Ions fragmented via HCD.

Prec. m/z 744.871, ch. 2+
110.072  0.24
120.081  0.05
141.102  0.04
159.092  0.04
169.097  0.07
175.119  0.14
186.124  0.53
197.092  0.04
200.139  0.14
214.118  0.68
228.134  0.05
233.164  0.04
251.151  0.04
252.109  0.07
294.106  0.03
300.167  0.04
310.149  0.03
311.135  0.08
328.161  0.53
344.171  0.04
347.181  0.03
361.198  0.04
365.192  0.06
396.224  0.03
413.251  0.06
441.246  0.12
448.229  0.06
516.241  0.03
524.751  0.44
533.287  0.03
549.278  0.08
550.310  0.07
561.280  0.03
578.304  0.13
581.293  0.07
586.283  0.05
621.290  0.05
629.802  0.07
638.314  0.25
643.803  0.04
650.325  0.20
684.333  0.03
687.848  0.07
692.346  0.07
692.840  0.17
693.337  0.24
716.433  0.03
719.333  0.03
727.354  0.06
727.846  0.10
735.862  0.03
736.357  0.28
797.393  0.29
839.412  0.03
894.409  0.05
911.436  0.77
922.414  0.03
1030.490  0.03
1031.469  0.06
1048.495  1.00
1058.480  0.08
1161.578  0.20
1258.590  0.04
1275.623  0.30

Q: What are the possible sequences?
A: NVNIHNFTTSWR
ID confidence: confident

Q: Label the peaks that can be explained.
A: 1048.495 [y8] | 911.436 [y7] | 214.118 [b2] | 328.161 [b3] | 186.124 [a2] | 524.751 [y8 2+] | 1275.623 [y10] | 797.393 [y6] | 736.357 [p-NH3 2+] | 638.314 [y10 2+] | 110.072 [imm H] | 1161.578 [y9] | 650.325 [y5] | 175.119 [y1] | 200.139 [int(NI-CO)] | 578.304 [b5] | 441.246 [b4] | 549.278 [y4] | 311.135 [b3-NH3] | 687.848 [y11 2+] | 692.346 [b6] | 550.310 [a5] | 581.293 [y9 2+] | 629.802 [y10-NH3 2+] | 252.109 [int(HN)] | 448.229 [y3] | 1031.469 [y8-NH3] | 365.192 [int(NIH)] | 413.251 [a4] | 120.081 [imm F] | 228.134 [int(NI)] | 894.409 [y7-NH3] | 197.092 [b2-NH3] | 251.151 [int(IH)] | 159.092 [imm W] | 361.198 [y2] | 300.167 [a3] | 344.171 [y2-NH3] | 1258.590 [y10-NH3] | 735.862 [p-H2O 2+] | 839.412 [b7] | 561.280 [b5-NH3] | 310.149 [b3-H2O] | 1030.490 [y8-H2O] | 516.241 [y8-NH3 2+]

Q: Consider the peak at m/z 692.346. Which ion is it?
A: m/z 692.346 corresponds to b6, i.e. the first 6 residues (NVNIHN), charge 1+.

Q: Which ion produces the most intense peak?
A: Ion y8 is the peak at m/z 1048.495: the last 8 residues (HNFTTSWR), charge 1+.